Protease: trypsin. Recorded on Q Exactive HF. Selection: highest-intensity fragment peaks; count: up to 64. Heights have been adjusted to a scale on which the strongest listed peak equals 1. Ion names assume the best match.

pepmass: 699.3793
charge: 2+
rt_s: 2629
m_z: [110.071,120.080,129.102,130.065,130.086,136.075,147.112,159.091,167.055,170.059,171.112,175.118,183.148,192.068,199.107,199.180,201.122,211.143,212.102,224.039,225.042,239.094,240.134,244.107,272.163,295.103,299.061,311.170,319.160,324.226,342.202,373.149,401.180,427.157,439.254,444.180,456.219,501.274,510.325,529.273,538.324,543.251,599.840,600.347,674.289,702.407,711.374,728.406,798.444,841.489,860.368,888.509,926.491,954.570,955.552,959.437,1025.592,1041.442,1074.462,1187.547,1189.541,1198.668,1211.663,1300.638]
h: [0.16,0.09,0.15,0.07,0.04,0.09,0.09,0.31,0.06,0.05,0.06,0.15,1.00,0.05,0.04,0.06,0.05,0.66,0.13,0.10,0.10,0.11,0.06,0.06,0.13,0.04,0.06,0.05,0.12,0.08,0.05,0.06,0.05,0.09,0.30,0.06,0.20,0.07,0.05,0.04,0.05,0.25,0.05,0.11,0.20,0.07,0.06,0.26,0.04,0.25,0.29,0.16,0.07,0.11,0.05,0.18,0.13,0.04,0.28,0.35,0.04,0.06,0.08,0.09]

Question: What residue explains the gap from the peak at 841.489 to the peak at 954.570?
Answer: They sit 113.081 apart, and that matches leucine or isoleucine (L/I) (residue mass 113.084).

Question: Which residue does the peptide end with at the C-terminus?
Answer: Residue: arginine (R).

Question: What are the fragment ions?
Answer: y1 (175.118), y4 (501.274), y5 (600.347), y6 (728.406), y7 (841.489), y8 (954.570), y9 (1025.592), y11 (1211.663), b2 (244.107), b3 (373.149), b4 (444.180), y6-NH3 (711.374), Imm-W (159.091)

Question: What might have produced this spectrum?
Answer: WGEALIQVTQPR - 0.99

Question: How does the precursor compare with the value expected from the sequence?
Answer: theoretical_mz=699.3804; error=-1.6 ppm.

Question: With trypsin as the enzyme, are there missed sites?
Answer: There are none.